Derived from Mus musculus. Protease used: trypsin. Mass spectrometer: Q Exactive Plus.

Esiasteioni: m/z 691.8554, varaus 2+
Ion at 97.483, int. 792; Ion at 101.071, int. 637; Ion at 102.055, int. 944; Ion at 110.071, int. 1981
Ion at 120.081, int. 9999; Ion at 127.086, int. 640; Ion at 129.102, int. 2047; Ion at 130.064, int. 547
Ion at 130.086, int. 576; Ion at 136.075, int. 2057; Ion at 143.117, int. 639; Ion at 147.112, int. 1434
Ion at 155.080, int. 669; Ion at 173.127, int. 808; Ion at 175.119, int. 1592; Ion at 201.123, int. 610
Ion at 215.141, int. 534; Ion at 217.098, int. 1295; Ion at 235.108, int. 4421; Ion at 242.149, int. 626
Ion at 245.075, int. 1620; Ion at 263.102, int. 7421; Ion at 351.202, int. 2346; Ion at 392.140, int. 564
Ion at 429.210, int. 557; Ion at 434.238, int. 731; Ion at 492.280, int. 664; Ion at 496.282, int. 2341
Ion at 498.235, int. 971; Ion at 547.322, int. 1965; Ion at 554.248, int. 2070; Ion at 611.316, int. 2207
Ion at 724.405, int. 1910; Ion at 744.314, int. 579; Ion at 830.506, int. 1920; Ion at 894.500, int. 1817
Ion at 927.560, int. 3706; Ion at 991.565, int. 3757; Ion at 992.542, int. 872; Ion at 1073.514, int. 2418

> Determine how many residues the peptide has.
Length: 12 residues.

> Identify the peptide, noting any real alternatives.
FDEPGLILM(ox)GFK - confident

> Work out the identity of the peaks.
147.112,y1 +K
351.202,y3 +GF
498.235,y4 +M(ox)
611.316,y5 +L
724.405,y6 +I
894.500,y8 +GL
991.565,y9 +P
496.282,y9^2+
263.102,b2 +FD
392.140,b3 +E
129.102,y1-H2O
130.086,y1-NH3
434.238,y4-CH4SO
547.322,y5-CH4SO
830.506,y8-CH4SO
927.560,y9-CH4SO
235.108,a2
127.086,PG-CO internal
155.080,PG internal
245.075,DE internal
102.055,imm. E
120.081,imm. F

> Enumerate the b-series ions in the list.
b2 and b3.

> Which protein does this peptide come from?
X-ray repair cross-complementing protein 6 (Xrcc6, P23475), residues 338 to 349.

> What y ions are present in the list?
y1, y3, y4, y5, y6, y8 and y9.